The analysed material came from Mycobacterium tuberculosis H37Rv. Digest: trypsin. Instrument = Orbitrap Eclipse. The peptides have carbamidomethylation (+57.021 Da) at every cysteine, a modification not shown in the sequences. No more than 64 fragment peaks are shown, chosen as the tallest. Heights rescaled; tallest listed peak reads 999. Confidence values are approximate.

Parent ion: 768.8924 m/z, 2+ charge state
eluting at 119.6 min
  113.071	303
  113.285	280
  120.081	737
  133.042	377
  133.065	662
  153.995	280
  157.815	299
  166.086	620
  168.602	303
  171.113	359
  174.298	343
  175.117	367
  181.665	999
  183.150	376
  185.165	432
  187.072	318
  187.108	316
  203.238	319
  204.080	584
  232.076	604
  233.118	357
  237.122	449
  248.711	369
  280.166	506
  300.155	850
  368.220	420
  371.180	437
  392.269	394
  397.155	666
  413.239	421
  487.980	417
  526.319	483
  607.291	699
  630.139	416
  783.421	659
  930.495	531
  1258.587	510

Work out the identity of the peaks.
{"y1 +F": 166.086, "y2 +A": 237.122, "y3 +C": 397.155, "y5 +PI": 607.291, "b2 +VA": 171.113, "b3 +E": 300.155, "b4 +L": 413.239, "b5 +L": 526.319, "b8 +GAE": 783.421, "b9 +F": 930.495, "imm(F)": 120.081, "imm(C(cam))": 133.042}

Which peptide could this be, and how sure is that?
VAELLGAEFPICAF (confident, 99%)